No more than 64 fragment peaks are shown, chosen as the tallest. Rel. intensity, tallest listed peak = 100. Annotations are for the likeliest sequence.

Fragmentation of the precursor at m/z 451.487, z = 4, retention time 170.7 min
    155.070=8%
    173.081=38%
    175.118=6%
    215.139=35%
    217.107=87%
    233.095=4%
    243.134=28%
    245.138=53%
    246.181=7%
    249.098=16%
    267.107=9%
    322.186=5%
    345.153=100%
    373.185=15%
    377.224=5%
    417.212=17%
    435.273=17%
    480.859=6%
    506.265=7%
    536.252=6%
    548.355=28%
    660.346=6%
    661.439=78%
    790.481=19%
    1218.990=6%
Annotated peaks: 246.181: y2; 377.224: y3; 506.265: y4; 267.107: b2; 345.153: b6^2+; 536.252: b9^2+; 249.098: b2-H2O
Ranked matches:
  EHFFGARPELLEMVK, probability 0.90
Modifications: none
Molecular formula: C83H127N21O22S
Calculated monoisotopic mass: 1801.9185 Da
Intensity explained: 25%
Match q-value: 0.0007
Protein match: Pyruvate dehydrogenase E1 component (aceE, Q59637)
Protein positions: 330-344
Residues the ladder does not order: E1-H2, F3-A6, R7-E9, V14-K15

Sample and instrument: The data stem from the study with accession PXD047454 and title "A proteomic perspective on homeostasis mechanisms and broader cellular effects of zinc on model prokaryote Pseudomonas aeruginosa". Sampled organism(s): Pseudomonas aeruginosa PAO1. Recorded for this sample: material: cells; medium: M9 minimal medium; time: 16 h (mid-log phase). Digestion of the proteins employed trypsin. These spectra were measured on Q Exactive.